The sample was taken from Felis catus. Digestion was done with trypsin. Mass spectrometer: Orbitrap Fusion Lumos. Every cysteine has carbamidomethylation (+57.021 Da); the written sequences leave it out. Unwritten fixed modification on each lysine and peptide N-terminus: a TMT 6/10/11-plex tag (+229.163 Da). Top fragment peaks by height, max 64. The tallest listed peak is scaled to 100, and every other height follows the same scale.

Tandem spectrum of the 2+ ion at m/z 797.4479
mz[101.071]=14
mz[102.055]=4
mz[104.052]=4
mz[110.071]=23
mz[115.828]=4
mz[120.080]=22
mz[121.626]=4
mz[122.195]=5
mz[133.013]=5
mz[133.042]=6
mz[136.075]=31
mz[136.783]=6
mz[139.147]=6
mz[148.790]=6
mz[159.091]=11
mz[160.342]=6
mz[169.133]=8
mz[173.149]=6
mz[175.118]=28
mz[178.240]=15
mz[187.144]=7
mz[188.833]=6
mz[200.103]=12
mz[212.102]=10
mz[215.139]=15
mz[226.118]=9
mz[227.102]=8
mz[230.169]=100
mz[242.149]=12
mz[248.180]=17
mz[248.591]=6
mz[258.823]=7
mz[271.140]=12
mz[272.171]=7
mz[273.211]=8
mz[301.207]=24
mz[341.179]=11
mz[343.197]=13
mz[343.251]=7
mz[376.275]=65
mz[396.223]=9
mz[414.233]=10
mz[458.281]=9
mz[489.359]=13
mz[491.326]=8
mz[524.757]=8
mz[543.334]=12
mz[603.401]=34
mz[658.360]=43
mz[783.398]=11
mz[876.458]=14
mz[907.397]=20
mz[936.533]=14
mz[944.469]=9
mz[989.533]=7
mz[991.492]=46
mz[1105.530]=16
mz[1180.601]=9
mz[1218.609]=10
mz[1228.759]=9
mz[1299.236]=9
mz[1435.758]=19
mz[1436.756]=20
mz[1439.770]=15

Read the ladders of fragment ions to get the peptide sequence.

The precursor, m/z 797.4479 with charge state 2+, has neutral mass 1592.881 Da.

Series: y; read from: C-terminus; start: water plus a proton (19.018):
y1 376.275: +357.257 = K(+229.16)
y2 489.359: +113.084 = L/I
y3 603.401: +114.042 = N
y 936.533: +333.132 = a gap consistent with F + W, or M(+15.99) + W
y 1180.601: +244.068 = a gap consistent with D + E
MH+ minus the last y ion: 413.29 = a gap consistent with A + L/I, after taking off the terminal +229.16

The b ladder begins at 1.007 (a proton) and is read from the N-terminus:
b1 301.207: +300.200 = A with the terminal +229.16
b3 543.334: +242.127 = a gap consistent with E + L/I
b4 658.360: +115.026 = D
b6 876.458: +218.098 = a gap consistent with A + F
b7 991.492: +115.034 = D
b8 1105.530: +114.038 = N
b9 1218.609: +113.079 = L/I
From the last b ion to the whole peptide (MH+, less water): 357.27 = K(+229.16)

Across the two ladders, b 301.207 to the complement of y 1180.601: 113.09 = L/I
Across the two ladders, b 543.334 to the complement of y 1180.601: 129.04 = E

Putting the steps together: ALED[gap 218.098]DNLK. This is not a full sequence. Each L may be isoleucine.

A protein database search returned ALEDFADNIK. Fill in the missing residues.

Gap 218.098 -> FA (218.106)
The peptide's calculated mass is 1592.882 Da.

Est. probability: 99%
Annotated peaks:
m/z 102.055: E immonium
m/z 120.080: F immonium
m/z 230.169: tag ion
m/z 273.211: a1
m/z 301.207: b1
m/z 376.275: y1
m/z 489.359: y2
m/z 543.334: b3
m/z 603.401: y3
m/z 658.360: b4
m/z 876.458: b6
m/z 936.533: y6
m/z 991.492: b7
m/z 1105.530: b8
m/z 1180.601: y8
m/z 1218.609: b9